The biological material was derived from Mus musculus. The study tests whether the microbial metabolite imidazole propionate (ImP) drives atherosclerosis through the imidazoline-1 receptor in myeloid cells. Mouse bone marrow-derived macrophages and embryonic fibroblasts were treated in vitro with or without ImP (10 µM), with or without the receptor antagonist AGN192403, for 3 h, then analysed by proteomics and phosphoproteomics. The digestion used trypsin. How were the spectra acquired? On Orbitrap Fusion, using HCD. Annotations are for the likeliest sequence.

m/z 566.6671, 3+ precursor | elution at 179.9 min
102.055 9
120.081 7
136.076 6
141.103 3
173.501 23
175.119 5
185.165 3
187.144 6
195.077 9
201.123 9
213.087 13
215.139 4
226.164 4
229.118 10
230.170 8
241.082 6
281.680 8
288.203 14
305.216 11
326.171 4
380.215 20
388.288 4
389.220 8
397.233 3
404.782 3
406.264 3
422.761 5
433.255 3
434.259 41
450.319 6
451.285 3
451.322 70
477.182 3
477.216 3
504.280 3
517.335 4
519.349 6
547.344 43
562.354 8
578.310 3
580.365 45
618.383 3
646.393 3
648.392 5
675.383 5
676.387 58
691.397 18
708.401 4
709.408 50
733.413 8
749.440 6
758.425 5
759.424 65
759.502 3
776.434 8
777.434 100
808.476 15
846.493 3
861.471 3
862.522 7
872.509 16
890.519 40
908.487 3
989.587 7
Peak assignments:
immonium E	102.055
int TL-28	187.144
int VE-28	201.123
int TL	215.139
y1^2	226.164
int VE	229.118
y2-18^2	281.680
whole tag	305.216
a1	406.264
b1	434.259
y1	451.322
a2	519.349
b2	547.344
y2-18	562.354
y2	580.365
a3	648.392
b3	676.387
y3-18	691.397
y3	709.408
a4	749.440
b4-18	759.424
b4	777.434
y4	808.476
a5	862.522
b5-18	872.509
b5	890.519
b6	989.587
Proposed sequence: [TMTpro]-EIETLVEEK[TMTpro]
P(correct): 0.99
Formula: C63[13C]14H130N12[15N]4O25
Monoisotopic mass: 1696.9744 Da
Mass error: +3.0 ppm
Bonds covered: 8 of 8
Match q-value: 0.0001
Source protein: Prolyl 3-hydroxylase 1 (P3h1, Q3V1T4)
Residues: 430-438
Protein's organism: Mus musculus
Residues whose order the peaks leave open: none